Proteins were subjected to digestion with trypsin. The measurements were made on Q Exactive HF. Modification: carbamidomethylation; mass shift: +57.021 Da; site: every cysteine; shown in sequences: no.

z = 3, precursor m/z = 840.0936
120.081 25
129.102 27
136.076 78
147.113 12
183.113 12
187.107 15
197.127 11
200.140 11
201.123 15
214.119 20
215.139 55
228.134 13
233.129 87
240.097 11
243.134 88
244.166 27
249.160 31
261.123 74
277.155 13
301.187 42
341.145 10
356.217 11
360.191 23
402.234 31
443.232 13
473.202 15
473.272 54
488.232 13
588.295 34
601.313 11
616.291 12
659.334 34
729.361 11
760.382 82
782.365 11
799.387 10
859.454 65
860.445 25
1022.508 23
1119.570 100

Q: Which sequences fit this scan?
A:
#1 IELSSAQQTDVNLPYVTADATGPK (0.99)

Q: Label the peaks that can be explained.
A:
* 129.102 = y1-H2O
* 136.076 = imm(Y)
* 147.113 = y1
* 183.113 = LS-H2O internal
* 201.123 = LS internal
* 214.119 = VN internal
* 215.139 = a2
* 228.134 = y5-H2O^2+
* 233.129 = PY-CO internal
* 243.134 = b2
* 244.166 = y2
* 261.123 = PY internal
* 301.187 = y3
* 356.217 = b3
* 360.191 = PYV internal
* 402.234 = y4
* 473.202 = QQTD internal
* 473.272 = y5
* 588.295 = y6
* 601.313 = b6
* 659.334 = y7
* 760.382 = y8
* 859.454 = y9
* 1022.508 = y10
* 1119.570 = y11

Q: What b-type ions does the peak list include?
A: b2, b3 and b6.